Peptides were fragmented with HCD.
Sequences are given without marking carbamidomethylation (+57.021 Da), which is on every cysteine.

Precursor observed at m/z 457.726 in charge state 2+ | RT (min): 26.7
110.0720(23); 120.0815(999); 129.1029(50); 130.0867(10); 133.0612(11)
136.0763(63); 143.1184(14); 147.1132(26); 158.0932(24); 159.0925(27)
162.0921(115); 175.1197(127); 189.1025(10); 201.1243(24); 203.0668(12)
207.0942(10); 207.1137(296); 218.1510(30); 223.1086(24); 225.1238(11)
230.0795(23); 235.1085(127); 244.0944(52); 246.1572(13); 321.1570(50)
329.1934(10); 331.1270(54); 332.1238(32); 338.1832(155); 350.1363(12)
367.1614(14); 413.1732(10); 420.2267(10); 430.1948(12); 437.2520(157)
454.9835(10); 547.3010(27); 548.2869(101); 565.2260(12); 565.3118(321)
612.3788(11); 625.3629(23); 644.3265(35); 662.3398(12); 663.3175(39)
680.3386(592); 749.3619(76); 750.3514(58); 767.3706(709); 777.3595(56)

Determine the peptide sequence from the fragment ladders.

The precursor sits at m/z 457.726 with charge 2+, so the neutral mass is 913.437 Da.

Beginning at water plus a proton (19.018), read the y ions from the C-terminus:
y1 175.1197: +156.1019 = R
y2 338.1832: +163.0635 = Y
y3 437.2520: +99.0688 = V
y4 565.3118: +128.0598 = Q
y5 680.3386: +115.0268 = D
y6 767.3706: +87.0320 = S
Last y -> MH+ (whole peptide): 147.07 = F

b series, read from the N-terminus, beginning at a proton (1.007):
b2 235.1085: +234.1012 = possibly A + Y, or F + S, or H + P (order not shown)
b3 350.1363: +115.0278 = D

Match: FSDQVYR, calculated mass 913.429 Da.

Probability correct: 0.99
Peaks accounted for: imm(F) 120.0815, imm(Y) 136.0763, y1-NH3 158.0932, y1 175.1197, internal SD 203.0668, a2 207.1137, b2 235.1085, internal DQ 244.0944, y2-NH3 321.1570, internal SDQ 331.1270, b3-H2O 332.1238, y2 338.1832, b3 350.1363, y3-NH3 420.2267, internal SDQV 430.1948, y3 437.2520, y4-H2O 547.3010, y4-NH3 548.2869, y4 565.3118, y5-NH3 663.3175, y5 680.3386, y6-H2O 749.3619, y6-NH3 750.3514, y6 767.3706